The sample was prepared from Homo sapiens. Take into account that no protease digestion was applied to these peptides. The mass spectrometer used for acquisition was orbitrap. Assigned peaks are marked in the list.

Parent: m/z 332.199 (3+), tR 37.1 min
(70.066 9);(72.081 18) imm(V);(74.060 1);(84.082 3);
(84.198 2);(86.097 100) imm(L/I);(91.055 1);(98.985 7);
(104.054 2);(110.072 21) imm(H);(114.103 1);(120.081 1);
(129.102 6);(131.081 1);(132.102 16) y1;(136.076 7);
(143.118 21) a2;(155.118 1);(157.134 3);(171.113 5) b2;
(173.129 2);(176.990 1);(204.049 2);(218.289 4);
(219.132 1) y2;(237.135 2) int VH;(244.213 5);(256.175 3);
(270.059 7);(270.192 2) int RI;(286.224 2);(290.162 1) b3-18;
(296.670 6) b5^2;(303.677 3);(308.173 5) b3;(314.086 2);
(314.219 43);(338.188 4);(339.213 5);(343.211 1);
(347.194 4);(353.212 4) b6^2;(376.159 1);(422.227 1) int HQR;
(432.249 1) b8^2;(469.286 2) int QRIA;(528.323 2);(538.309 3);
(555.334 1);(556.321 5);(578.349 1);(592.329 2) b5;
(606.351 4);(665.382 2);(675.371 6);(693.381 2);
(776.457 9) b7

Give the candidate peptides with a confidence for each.
AVHQRIASL, 98%

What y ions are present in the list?
y1 and y2.